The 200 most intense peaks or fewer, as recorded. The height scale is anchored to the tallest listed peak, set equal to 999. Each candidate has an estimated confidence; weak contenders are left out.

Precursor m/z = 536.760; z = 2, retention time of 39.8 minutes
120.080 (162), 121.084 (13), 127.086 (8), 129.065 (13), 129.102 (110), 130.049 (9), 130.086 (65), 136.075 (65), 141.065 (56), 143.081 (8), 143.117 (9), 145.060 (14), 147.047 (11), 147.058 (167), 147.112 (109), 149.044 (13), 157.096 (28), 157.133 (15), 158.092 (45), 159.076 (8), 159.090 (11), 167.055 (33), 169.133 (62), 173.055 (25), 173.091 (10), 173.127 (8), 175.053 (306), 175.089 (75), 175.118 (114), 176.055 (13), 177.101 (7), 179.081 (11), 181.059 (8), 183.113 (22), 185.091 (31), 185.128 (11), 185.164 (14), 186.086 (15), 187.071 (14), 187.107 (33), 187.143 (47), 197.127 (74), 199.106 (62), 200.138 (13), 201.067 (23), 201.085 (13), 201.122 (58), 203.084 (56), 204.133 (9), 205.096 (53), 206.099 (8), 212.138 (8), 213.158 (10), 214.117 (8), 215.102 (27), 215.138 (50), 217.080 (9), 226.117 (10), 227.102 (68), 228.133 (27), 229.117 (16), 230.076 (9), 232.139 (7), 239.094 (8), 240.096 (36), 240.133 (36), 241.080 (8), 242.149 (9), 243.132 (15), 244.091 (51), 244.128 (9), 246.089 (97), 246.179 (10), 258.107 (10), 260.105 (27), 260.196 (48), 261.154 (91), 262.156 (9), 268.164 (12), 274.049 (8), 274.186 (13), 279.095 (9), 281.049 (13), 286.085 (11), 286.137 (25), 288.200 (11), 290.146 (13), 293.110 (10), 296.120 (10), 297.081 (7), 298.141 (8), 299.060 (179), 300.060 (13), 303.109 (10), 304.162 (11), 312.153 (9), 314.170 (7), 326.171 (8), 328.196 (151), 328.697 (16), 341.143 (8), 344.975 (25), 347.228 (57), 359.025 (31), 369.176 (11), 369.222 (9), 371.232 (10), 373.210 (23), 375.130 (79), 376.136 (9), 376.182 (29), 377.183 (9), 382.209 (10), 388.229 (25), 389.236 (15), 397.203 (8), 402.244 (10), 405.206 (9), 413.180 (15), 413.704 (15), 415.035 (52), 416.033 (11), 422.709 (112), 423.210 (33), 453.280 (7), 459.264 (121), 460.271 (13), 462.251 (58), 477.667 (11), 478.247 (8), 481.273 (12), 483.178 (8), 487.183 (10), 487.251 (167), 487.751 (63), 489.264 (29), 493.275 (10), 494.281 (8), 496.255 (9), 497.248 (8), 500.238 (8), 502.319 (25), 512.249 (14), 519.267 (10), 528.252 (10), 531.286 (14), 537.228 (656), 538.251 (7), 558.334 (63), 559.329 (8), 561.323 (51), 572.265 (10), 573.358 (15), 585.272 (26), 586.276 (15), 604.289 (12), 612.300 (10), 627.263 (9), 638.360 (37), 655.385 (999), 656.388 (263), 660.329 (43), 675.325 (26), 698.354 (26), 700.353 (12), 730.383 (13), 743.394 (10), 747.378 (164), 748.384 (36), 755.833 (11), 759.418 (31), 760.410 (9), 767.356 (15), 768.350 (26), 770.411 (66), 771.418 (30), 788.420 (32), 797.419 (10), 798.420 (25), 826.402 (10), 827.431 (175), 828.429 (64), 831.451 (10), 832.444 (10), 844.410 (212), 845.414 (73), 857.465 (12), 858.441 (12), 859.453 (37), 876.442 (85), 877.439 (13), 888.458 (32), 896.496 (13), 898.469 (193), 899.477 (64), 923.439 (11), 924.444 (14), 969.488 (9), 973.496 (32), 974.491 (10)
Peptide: (+43.01)-MAGDPVANVR
Estimated probability: 99%
Modifications: carbamylation on the N-terminus; Elemental formula: C43H73N15O15S; Monoisotopic mass: 1071.5131 Da; Share of listed intensity explained: 40%; Backbone bonds with an ion: 9 of 9; Measured neutral mass: 1071.505 Da
Interpreted peaks: 129.07 = internal AG, 145.06 = internal GD-CO, 147.06 = a1, 158.09 = y1-NH3, 169.13 = internal PV-CO, 173.06 = internal GD, 175.05 = b1, 175.12 = y1, 176.06 = b1 M+1, 186.09 = internal AN, 197.13 = internal PV, 214.12 = internal NV, 244.09 = internal AGD, 246.09 = b2, 268.16 = internal PVA, 274.19 = y2, 303.11 = b3, 312.15 = internal DPV, 328.20 = y6 2+, 328.70 = y6 2+ M+1, 341.14 = internal AGDP, 369.18 = internal GDPV, 382.21 = internal PVAN, 388.23 = y3, 459.26 = y4, 460.27 = y4 M+1, 481.27 = internal PVANV, 528.25 = precursor-NH3 2+, 558.33 = y5, 638.36 = y6-NH3, 655.39 = y6, 656.39 = y6 M+1, 770.41 = y7, 771.42 = y7 M+1, 827.43 = y8, 828.43 = y8 M+1, 898.47 = y9, 899.48 = y9 M+1

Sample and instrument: Sample organism: Homo sapiens. Experimental condition: run type: fraction series; strain: HEK293; material: cells; dose: 1 mg peptide; fraction: 01. For digestion, trypsin was used. Ions fragmented via HCD.